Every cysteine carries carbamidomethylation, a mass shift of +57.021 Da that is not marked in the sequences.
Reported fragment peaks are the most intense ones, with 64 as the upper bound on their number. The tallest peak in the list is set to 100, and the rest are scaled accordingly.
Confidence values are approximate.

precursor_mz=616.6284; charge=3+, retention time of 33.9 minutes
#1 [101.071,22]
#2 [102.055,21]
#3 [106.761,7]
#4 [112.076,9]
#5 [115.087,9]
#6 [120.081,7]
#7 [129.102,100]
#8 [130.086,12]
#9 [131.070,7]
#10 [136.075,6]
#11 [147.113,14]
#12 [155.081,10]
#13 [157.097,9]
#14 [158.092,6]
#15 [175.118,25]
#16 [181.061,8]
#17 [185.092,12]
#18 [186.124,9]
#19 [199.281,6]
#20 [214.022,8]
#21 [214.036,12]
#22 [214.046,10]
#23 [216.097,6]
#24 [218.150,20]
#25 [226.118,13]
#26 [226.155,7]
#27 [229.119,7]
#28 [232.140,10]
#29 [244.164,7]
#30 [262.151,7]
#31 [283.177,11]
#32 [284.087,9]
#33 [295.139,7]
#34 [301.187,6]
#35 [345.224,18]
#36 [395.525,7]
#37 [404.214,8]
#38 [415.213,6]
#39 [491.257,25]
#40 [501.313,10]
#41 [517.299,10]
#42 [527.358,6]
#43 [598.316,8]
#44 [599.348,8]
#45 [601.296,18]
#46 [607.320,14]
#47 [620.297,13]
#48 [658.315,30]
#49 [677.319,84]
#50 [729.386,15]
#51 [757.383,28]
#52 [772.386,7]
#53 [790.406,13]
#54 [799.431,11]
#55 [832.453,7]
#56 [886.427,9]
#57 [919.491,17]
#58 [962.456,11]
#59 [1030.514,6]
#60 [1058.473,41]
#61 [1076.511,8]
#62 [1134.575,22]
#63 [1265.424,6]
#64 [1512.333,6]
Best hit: LRSEDGVEGDLGETQSR, probability 0.99
Modified residues: none
Chemical formula: C73H122N24O32
Monoisotopic mass: 1846.8657 Da
Precursor error: -1.3 ppm
Intensity explained: 41%
Bond coverage: 10 of 16
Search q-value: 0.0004
Measured neutral mass: 1846.863 Da
Peak annotations: 101.071 Imm-Q | 102.055 Imm-E | 158.092 y1-NH3+ | 175.118 y1+ | 262.151 y2+ | 491.257 y4+ | 601.296 b5+ | 620.297 y5+ | 658.315 b6+ | 677.319 y6+ | 729.386 a7+ | 757.383 b7+ | 772.386 y7-H2O+ | 790.406 y7+ | 886.427 b8+ | 962.456 y9+ | 1058.473 b10+

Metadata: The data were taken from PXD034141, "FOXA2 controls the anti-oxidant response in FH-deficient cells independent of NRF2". The sample material stems from Mus musculus. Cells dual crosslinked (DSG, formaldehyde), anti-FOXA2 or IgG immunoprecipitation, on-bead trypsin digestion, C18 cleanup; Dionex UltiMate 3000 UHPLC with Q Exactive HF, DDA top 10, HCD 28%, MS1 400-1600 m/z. Sample conditions: strain: Fh1-/- clone 1 cell line; material: cells; genotype: Fh1 knockout; time: 48 hours culture; extract: RIME immunoprecipitation, on-bead tryptic digest. Enzymatic digestion was performed using trypsin. Instrument used: Q Exactive HF. Fragmentation used: HCD.